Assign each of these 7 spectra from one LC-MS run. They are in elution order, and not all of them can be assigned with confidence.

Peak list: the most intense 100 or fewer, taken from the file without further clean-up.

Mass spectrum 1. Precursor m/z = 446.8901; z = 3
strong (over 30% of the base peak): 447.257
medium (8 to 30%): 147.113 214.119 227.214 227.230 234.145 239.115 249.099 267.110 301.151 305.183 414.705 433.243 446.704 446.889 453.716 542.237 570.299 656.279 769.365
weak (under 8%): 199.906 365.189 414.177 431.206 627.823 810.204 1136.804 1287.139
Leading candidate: HEFQNLHAQSK
Estimated confidence: secure
Alternatives: n/a
Interpreted peaks: 234.145 y2, 267.110 b2, 147.113 y1, 542.237 b4, 249.099 b2-H2O, 453.716 b7 2+, 433.243 y4, 656.279 b5, 769.365 b6, 570.299 y5, 239.115 a2, 446.889 precursor 3+, 414.177 b3

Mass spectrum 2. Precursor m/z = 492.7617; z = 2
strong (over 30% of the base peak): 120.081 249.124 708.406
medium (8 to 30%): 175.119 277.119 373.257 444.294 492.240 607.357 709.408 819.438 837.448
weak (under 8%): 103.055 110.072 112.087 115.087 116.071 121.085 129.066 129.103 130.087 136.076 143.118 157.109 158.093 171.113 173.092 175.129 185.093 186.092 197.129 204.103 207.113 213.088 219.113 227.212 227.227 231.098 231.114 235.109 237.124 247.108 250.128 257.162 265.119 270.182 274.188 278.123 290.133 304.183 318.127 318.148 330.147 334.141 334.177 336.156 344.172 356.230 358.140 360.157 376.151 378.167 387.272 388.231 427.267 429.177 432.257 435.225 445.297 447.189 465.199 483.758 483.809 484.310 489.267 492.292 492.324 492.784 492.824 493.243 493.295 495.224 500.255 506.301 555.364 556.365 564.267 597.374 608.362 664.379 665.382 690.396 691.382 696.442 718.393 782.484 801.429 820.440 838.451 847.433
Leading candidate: FETYAVVR
Estimated confidence: secure
Alternatives: n/a
Interpreted peaks: 120.081 immonium F, 708.406 y6, 249.124 a2, 607.357 y5, 444.294 y4, 277.119 b2, 175.119 y1, 837.448 y7, 709.408 y6 isotope, 819.438 y7-H2O, 373.257 y3, 237.124 internal TY-CO, 336.156 internal TYA, 274.188 y2, 257.162 y2-NH3, 136.076 immonium Y, 838.451 y7 isotope, 608.362 y5 isotope, 445.297 y4 isotope, 158.093 y1-NH3, 360.157 b3-H2O, 250.128 a2 isotope, 378.167 b3, 265.119 internal TY, 121.085 immonium F isotope, 820.440 y7-H2O isotope, 435.225 internal TYAV, 690.396 y6-H2O, 356.230 y3-NH3, 213.088 internal ET-H2O, 235.109 internal YA, 427.267 y4-NH3, 247.108 internal TY-H2O, 465.199 internal ETYA, 691.382 y6-NH3, 231.098 internal ET, 171.113 internal AV, 334.177 internal YAV, 112.087 immonium R-NH3, 278.123 b2 isotope, 157.109 y1-H2O, 143.118 internal AV-CO, 304.183 y5 2+, 483.758 precursor-H2O 2+, 270.182 internal AVV, 318.148 internal TYA-H2O, 207.113 internal YA-CO

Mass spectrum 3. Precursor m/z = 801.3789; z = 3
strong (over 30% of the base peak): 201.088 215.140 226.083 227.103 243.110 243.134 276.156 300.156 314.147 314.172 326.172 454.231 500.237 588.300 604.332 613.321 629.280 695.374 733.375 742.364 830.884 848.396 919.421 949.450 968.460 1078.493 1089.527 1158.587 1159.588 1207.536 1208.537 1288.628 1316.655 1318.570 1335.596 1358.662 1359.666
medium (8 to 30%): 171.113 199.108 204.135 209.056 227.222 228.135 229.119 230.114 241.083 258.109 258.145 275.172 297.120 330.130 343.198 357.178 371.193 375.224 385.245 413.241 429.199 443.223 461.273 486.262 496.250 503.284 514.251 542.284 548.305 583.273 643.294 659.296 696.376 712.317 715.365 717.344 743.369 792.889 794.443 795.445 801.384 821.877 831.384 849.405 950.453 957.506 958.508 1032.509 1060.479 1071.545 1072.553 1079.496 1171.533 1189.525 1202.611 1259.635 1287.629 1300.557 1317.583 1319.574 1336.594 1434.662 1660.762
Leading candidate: IEAVEAEPEVQEETDETQVEK
Estimated confidence: favoured
Alternatives: n/a
Interpreted peaks: 949.450 y8, 1207.536 y10, 243.134 b2, 314.172 b3, 848.396 y7, 1078.493 y9, 742.364 b7, 215.140 a2, 1318.570 y11-NH3, 1335.596 y11, 604.332 y5, 733.375 y6, 326.172 internal PEV, 968.460 b9, 276.156 y2, 300.156 internal EAV, 613.321 b6, 454.231 internal PEVQ, 830.884 y14 2+, 1208.537 y10 isotope, 950.453 y8 isotope, 375.224 y3, 583.273 internal PEVQE, 659.296 y11-H2O 2+, 258.145 y2-H2O, 1079.496 y9 isotope, 1189.525 y10-H2O, 542.284 b5, 503.284 y4, 429.199 internal EAVE, 831.384 y14 2+ isotope, 1434.662 y12, 330.130 internal EAE, 1060.479 y9-H2O, 385.245 a4, 1317.583 y11-H2O, 1660.762 y14, 712.317 internal PEVQEE, 413.241 b4, 486.262 y4-NH3, 1319.574 y11-NH3 isotope, 1336.594 y11 isotope, 821.877 y14-H2O 2+, 743.369 b7 isotope, 849.405 y7 isotope, 371.193 internal AVEA, 357.178 internal EVQ, 715.365 y6-H2O

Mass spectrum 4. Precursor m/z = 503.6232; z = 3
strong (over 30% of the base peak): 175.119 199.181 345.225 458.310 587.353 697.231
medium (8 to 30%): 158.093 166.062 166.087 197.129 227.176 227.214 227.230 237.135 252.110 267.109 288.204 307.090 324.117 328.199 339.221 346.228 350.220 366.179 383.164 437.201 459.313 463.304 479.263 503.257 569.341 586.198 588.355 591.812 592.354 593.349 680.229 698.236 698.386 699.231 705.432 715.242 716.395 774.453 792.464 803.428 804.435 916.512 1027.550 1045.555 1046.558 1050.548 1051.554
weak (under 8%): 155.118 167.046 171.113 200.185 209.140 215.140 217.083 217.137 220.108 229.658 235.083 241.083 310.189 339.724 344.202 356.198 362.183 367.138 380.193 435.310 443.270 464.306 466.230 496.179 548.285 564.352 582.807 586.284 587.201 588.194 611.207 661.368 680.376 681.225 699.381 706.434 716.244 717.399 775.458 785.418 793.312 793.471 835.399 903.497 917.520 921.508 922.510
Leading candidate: LLVHELSEEIGLR as its M+1 isotope
Estimated confidence: secure
Alternatives: n/a
Interpreted peaks: 345.225 y3, 458.310 y4, 587.353 y5, 175.119 y1, 199.181 a2, 1045.555 y9, 237.135 internal VH, 803.428 y7, 158.093 y1-NH3, 267.109 internal HE, 716.395 y6, 591.812 y10 2+, 459.313 y4 isotope, 705.432 b6, 588.355 y5 isotope, 916.512 y8, 346.228 y3 isotope, 774.453 b7-H2O, 366.179 internal VHE, 479.263 internal LVHE, 463.304 b4, 1046.558 y9 isotope, 1050.548 b9, 698.386 y6-H2O, 328.199 y3-NH3, 804.435 y7 isotope, 569.341 y5-H2O, 350.220 internal LVH, 227.176 b2, 1027.550 y9-H2O, 1051.554 b9 isotope, 792.464 b7, 288.204 y2, 217.083 internal SE, 582.807 y10-H2O 2+, 917.520 y8 isotope, 921.508 b8, 229.658 y4 2+, 922.510 b8 isotope, 435.310 a4, 209.140 internal VH-CO, 903.497 b8-H2O, 793.471 b7 isotope, 200.185 a2 isotope, 362.183 internal HEL-H2O, 785.418 y7-H2O, 706.434 b6 isotope, 775.458 b7-H2O isotope, 380.193 internal HEL, 171.113 internal IG, 717.399 y6 isotope, 464.306 b4 isotope

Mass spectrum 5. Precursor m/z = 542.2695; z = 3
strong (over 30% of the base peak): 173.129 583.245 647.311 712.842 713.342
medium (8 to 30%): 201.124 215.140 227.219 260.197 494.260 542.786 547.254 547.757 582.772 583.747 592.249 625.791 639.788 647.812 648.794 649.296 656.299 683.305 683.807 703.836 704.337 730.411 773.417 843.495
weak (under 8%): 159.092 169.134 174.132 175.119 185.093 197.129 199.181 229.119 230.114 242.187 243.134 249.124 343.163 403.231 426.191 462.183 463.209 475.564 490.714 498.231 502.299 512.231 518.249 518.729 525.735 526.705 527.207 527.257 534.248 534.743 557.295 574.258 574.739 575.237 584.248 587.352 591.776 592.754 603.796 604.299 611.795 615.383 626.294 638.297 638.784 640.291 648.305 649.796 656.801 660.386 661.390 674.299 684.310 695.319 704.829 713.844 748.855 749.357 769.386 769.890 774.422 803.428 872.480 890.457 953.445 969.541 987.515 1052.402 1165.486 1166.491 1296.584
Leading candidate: unassigned

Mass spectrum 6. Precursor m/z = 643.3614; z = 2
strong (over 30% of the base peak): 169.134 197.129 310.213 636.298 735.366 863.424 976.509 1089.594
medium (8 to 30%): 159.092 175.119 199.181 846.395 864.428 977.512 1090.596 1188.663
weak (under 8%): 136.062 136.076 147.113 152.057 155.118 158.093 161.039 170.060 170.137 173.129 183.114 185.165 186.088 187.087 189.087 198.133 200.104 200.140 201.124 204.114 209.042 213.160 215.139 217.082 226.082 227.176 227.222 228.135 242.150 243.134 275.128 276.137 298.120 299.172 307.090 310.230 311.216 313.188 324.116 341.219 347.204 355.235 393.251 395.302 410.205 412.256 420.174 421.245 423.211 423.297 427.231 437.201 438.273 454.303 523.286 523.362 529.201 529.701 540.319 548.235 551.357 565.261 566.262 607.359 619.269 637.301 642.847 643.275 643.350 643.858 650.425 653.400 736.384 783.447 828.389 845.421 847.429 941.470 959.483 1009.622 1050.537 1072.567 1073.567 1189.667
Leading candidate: PVLIQVAQLC[+45.9877]R
Estimated confidence: probable
Alternatives: n/a
Interpreted peaks: 197.129 b2, 169.134 a2, 863.424 y7, 1089.594 y9, 976.509 y8, 310.213 b3, 735.366 y6, 636.298 y5, 1090.596 y9 isotope, 864.428 y7 isotope, 977.512 y8 isotope, 1188.663 y10, 846.395 y7-NH3, 175.119 y1, 199.181 internal LI-CO, 565.261 y4, 242.150 internal IQ, 395.302 a4, 423.297 b4, 355.235 internal LIQ, 1189.667 y10 isotope, 637.301 y5 isotope, 170.137 a2 isotope, 311.216 b3 isotope, 551.357 b5, 299.172 internal QVA, 437.201 y3, 198.133 b2 isotope, 324.116 y2, 1072.567 y9-NH3, 227.176 internal LI, 200.140 internal QV-CO, 213.160 internal VL, 228.135 internal QV, 185.165 internal VL-CO, 959.483 y8-NH3, 420.174 y3-NH3, 619.269 y5-NH3, 454.303 internal VLIQ, 200.104 internal AQ, 341.219 internal IQV, 427.231 internal QVAQ, 158.093 y1-NH3, 313.188 internal AQL, 650.425 b6, 548.235 y4-NH3, 307.090 y2-NH3, 1073.567 y9-NH3 isotope, 412.256 internal IQVA, 523.362 a5, 566.262 y4 isotope

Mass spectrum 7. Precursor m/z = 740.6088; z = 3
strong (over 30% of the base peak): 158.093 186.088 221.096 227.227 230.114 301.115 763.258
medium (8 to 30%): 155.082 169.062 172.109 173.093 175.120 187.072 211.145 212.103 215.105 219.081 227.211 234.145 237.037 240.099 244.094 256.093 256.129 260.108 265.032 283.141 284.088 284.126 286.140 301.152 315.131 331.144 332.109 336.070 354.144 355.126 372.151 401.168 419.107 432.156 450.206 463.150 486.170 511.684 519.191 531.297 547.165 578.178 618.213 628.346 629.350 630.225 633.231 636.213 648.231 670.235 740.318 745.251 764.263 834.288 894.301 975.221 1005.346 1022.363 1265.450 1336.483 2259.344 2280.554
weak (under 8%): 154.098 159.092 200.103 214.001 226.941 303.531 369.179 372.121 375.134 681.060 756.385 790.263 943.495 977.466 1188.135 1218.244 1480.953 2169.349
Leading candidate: NADMSEDMQQDAVDC[+45.9877]ATQAM
Estimated confidence: probable
Alternatives: n/a
Interpreted peaks: 186.088 b2, 763.258 b7, 221.096 y2, 301.115 b3, 158.093 a2, 169.062 b2-NH3, 315.131 internal QDA, 432.156 b4, 1022.363 b9, 332.109 internal SED, 301.152 internal ATQ, 331.144 y3-H2O, 336.070 internal DC[+45.9877]A, 894.301 b8, 286.140 internal DAV, 463.150 internal DMSE, 648.231 b6, 284.088 b3-NH3, 1336.483 b12, 519.191 b5, 670.235 y6, 630.225 b6-H2O, 764.263 b7 isotope, 1265.450 b11, 283.141 internal ATQ-H2O, 372.151 internal QQD, 401.168 internal DAVD, 745.251 b7-H2O, 450.206 y4, 375.134 internal DMQ

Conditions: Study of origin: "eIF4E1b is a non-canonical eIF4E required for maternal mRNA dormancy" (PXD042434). The sample is from Danio rerio. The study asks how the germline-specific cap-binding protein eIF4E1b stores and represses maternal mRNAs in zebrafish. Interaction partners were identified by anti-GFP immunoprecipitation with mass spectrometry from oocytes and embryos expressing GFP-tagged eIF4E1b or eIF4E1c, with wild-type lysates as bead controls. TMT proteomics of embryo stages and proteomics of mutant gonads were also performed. The proteins had been digested by trypsin. Method used for fragmentation: HCD.